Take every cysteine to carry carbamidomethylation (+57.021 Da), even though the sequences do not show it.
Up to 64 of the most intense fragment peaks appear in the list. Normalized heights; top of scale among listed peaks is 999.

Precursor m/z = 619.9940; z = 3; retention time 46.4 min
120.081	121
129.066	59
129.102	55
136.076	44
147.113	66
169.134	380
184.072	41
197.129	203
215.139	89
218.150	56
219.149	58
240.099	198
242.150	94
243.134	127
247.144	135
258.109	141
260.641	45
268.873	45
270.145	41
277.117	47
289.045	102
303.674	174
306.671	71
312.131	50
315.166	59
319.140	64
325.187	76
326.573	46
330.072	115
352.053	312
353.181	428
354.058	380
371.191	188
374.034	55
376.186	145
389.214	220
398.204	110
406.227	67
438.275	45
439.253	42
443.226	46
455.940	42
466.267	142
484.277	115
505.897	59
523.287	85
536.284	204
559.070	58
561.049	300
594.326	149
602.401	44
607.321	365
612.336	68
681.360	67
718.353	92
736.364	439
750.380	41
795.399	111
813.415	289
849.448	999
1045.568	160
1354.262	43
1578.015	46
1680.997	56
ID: EQLLQSNPVLEAFGNAK
Conf.: confident, 99%
Close rivals: nothing close
Modified residues: none
Formula: C82H132N22O27
Precursor error: -1.6 ppm
Bonds covered: 12 of 16
Observed mass: 1856.960 Da
Assigned peaks:
| m/z | ion |
|---|---|
| 120.081 | immonium F |
| 129.102 | y1-18 |
| 147.113 | y1 |
| 169.134 | int PV-28 |
| 197.129 | int PV |
| 215.139 | int LE-28 |
| 218.150 | y2 |
| 240.099 | b2-18 |
| 242.150 | int QL |
| 243.134 | int LE |
| 258.109 | b2 |
| 315.166 | y3-17 |
| 319.140 | int FGN |
| 353.181 | b3-18 |
| 371.191 | b3 |
| 389.214 | y4 |
| 398.204 | int SNPV |
| 439.253 | int PVLE |
| 443.226 | int LQSN |
| 466.267 | b4-18 |
| 484.277 | b4 |
| 523.287 | y10^2 |
| 536.284 | y5 |
| 594.326 | b5-18 |
| 607.321 | y6 |
| 612.336 | b5 |
| 681.360 | b6-18 |
| 718.353 | y7-18 |
| 736.364 | y7 |
| 795.399 | b7-18 |
| 813.415 | b7 |
| 849.448 | y8 |
| 1045.568 | y10 |

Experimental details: Sampled organism(s): Mus musculus. Sample details: strain: N2a; material: cell lysate; treatment: PLA2G6 antibody pull-down; medium: DMEM with 10% fetal bovine serum; extract: co-immunoprecipitation, in-gel trypsin digest. Protein cleavage by trypsin. Mass spectrometer: Q Exactive. Fragmentation method: HCD.